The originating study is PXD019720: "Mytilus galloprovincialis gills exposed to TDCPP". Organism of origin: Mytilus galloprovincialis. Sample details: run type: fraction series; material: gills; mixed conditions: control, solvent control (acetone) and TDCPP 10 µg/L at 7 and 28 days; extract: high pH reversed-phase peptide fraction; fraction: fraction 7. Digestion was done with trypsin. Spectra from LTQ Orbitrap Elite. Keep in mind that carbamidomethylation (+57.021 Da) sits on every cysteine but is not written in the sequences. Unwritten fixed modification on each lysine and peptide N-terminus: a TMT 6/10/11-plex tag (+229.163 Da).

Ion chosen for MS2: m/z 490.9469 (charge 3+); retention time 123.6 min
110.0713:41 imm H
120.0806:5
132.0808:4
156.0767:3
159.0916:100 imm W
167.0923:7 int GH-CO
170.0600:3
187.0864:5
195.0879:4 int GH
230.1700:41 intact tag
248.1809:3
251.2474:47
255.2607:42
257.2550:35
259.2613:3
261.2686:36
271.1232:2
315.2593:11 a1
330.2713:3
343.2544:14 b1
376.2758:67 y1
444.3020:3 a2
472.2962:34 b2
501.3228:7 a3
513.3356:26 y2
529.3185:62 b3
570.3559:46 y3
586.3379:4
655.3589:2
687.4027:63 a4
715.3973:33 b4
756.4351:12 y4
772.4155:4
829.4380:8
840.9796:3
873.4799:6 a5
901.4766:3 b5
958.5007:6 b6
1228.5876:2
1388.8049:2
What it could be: {"LEGWWGHK": "high, 99%"}
PTMs: only the fixed ones
Molecular formula: C65[13C]8H105N15[15N]2O15
Theoretical neutral mass: 1469.8185 Da
Precursor mass error: +0.2 ppm
Intensity explained: 73%
Neutral mass: 1469.819 Da